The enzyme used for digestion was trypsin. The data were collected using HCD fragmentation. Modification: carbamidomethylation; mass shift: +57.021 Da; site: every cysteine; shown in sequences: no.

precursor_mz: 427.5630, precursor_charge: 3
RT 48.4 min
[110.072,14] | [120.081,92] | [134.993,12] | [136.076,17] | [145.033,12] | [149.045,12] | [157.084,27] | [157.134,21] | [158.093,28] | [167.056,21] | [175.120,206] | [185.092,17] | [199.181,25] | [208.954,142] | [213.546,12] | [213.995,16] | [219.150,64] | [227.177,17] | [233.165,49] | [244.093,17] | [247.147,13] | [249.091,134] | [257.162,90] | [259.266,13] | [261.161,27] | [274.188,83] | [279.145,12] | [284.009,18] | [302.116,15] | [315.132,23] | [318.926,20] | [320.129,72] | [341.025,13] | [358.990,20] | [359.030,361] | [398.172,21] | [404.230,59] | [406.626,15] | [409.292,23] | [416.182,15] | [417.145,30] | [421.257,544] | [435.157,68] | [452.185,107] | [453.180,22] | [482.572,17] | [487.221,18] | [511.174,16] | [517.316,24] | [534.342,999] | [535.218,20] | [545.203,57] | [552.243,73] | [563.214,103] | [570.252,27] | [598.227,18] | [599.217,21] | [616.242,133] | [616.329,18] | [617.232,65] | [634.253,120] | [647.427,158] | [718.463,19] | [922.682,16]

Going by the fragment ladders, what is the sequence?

The precursor has m/z 427.5630 and charge 3+, which gives a neutral mass of 1279.667 Da.

y series, read from the C-terminus, beginning at water plus a proton (19.018):
y1 175.120: +156.102 = R
y2 274.188: +99.068 = V
y3 421.257: +147.069 = F
y4 534.342: +113.085 = L/I
y5 647.427: +113.085 = L/I
y6 718.463: +71.036 = A
Taking the last y ion from MH+ leaves 562.21 = unidentified residues

b series (read from the N-terminus; start 1.007, a proton):
b2 249.091: +248.084 = a gap that may be M(+15.99) + T (this step gives no order)
b3 320.129: +71.038 = A
b4 435.157: +115.028 = D
b5 563.214: +128.057 = Q
b6 634.253: +71.039 = A

Combined: (248.084 Da)ADQALLFVR. These steps give only the mass of each gap. Read L as L or I.

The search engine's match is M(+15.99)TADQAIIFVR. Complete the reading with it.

Gap 248.084 -> M(+15.99)T (248.083)
Peptide mass: 1279.659 Da (calculated).

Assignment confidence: firm
Annotated peaks: 175.12 -> y1 | 274.19 -> y2 | 421.26 -> y3 | 534.34 -> y4 | 647.43 -> y5 | 718.46 -> y6 | 249.09 -> b2 | 320.13 -> b3 | 435.16 -> b4 | 563.21 -> b5 | 634.25 -> b6 | 158.09 -> y1-NH3 | 257.16 -> y2-NH3 | 404.23 -> y3-NH3 | 517.32 -> y4-NH3 | 185.09 -> b2-CH4SO | 302.12 -> b3-H2O | 417.15 -> b4-H2O | 545.20 -> b5-H2O | 570.25 -> b6-CH4SO | 616.24 -> b6-H2O | 617.23 -> b6-NH3 | 535.22 -> a5 | 199.18 -> int II-CO | 219.15 -> int FV-CO | 227.18 -> int II | 233.17 -> int IF-CO | 244.09 -> int DQ | 247.15 -> int FV | 261.16 -> int IF | 315.13 -> int ADQ | 416.18 -> int TADQ | 120.08 -> immonium F